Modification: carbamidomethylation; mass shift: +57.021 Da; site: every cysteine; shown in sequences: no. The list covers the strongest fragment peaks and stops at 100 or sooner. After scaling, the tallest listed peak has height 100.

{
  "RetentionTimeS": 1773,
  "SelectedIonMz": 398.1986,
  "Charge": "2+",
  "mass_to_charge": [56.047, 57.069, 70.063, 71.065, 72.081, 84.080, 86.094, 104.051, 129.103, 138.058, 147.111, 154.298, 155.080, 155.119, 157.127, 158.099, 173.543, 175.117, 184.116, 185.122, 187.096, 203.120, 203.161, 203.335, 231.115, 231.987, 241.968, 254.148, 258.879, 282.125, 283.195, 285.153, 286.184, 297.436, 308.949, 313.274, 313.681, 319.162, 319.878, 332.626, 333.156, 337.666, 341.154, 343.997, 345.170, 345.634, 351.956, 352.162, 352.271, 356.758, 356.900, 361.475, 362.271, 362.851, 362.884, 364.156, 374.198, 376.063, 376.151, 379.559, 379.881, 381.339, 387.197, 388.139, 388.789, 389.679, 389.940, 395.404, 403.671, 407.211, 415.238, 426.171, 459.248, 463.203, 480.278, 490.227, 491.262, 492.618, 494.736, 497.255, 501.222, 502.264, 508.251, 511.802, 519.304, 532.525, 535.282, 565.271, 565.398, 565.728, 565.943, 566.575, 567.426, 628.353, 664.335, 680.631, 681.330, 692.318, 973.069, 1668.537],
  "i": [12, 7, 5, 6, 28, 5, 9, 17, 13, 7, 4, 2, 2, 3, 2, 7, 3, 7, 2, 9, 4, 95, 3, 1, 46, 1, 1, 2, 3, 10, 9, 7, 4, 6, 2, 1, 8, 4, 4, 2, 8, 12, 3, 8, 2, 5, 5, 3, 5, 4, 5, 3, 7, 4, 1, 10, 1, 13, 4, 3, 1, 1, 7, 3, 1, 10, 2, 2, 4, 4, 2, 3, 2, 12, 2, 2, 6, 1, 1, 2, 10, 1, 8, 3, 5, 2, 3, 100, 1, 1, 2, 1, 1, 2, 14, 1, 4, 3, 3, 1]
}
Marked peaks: imm V at 72.081 | imm M at 104.051 | y1 at 175.117 | a2 at 203.120 | b2 at 231.115 | p-NH3++ at 389.679 | y4 at 508.251 | y5 at 565.271 | y6 at 664.335
Leading candidate: MVGFGER
How sure: 0.85
Formula: C34H54N10O10S
Calculated mass: 794.3745 Da
Share of listed intensity explained: 46%
Backbone bonds with an ion: 4 of 6
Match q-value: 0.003

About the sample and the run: The biological material was derived from Morus alba. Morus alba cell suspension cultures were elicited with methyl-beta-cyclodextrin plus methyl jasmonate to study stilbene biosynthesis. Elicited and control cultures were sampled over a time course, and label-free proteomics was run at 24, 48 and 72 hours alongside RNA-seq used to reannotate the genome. Sample conditions: material: suspension culture cells; extract: total protein, phenol extraction, tryptic digest; treatment: control (unelicited); time: 24 h. For digestion, trypsin was used. The instrument in this experiment was 6550 iFunnel Q-TOF LC/MS; ions were fragmented by CID.